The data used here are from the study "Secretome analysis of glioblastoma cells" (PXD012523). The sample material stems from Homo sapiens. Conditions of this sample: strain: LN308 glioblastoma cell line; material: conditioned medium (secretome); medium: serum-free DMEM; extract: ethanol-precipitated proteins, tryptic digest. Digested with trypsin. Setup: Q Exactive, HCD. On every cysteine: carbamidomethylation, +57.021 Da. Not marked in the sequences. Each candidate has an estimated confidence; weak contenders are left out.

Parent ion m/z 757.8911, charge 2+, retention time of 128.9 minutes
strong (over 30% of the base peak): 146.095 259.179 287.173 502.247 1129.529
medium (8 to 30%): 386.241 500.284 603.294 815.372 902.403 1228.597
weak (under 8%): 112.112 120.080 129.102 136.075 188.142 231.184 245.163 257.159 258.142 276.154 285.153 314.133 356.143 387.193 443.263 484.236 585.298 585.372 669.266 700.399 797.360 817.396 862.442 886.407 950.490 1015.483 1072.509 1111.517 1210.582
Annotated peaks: 259.179 a(2)+, 287.173 b(2)+, 502.247 y(4)+, 1129.529 y(11)+, 1228.597 y(12)+, 815.372 y(7)+, 603.294 y(5)+, 902.403 y(8)+, 500.284 b(5)+, 386.241 b(3)+, 1072.509 y(10)+, 443.263 b(4)+, 276.154 y(2)+, 112.112 a(1)+, 120.080 immonium F, 1015.483 y(9)+, 129.102 y(1)-H2O+, 258.142 y(2)-H2O+, 356.143 int PEE, 797.360 y(7)-H2O+, 314.133 int PDT, 484.236 y(4)-H2O+, 1111.517 y(11)-H2O+, 1210.582 y(12)-H2O+, 669.266 int PDTPEE, 700.399 b(7)+
Proposed peptide: [Delta:H(2)C(2)]-IFVGGLSPDTPEEK
Chance of being right: 85%
Could also be: another sequence or form, probability 15%
Modifications: an acetaldehyde adduct on the N-terminus; Calculated mass: 1513.7664 Da; Precursor error: +0.8 ppm; Bond coverage: 9 of 13; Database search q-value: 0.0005; Protein match: Heterogeneous nuclear ribonucleoprotein D0 (HNRNPD, Q14103); Position in protein: 184-197; Protein's organism: Homo sapiens; Precursor neutral mass: 1513.768 Da